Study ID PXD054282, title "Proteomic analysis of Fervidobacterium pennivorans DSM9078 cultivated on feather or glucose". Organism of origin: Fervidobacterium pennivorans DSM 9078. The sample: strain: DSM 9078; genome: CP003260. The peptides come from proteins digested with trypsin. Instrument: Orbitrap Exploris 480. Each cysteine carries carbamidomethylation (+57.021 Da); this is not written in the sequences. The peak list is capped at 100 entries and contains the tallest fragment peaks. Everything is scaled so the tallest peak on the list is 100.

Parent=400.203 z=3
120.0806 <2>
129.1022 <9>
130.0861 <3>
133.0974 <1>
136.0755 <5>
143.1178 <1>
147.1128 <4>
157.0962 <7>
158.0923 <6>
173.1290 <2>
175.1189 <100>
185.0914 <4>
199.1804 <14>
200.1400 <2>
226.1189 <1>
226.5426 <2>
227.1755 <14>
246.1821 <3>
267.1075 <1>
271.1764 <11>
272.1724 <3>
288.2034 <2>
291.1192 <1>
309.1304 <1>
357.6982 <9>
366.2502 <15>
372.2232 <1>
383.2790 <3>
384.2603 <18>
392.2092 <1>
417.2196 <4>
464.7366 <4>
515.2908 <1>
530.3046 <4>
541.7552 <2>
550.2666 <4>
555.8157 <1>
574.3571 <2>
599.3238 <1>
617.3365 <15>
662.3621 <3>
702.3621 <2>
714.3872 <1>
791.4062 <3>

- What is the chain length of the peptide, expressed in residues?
  A total of 10 residues.

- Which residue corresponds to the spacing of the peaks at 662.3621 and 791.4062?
  The two peaks differ by 129.0441; this matches glutamate (E), residue mass 129.0426.

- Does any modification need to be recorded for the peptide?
  No, none to report.

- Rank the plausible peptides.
    VGNHEFDKPR, probability 99%

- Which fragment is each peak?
  175.1189 = y1 +R, 272.1724 = y2 +P, 515.2908 = y4 +DK, 662.3621 = y5 +F, 791.4062 = y6 +E, 464.7366 = y7 2+ +H, 550.2666 = y9 2+ +GN, 157.0962 = b2 +VG, 158.0923 = y1-NH3, 541.7552 = y9-NH3 2+, 129.1022 = a2, 267.1075 = int(HE), 309.1304 = int(GNH), 120.0806 = Imm-F

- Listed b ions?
  b2.

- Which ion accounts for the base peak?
  m/z: 175.1189 | Ion: y1 | Description: the last residue (R), charge 1+

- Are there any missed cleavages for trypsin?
  No missed cleavages.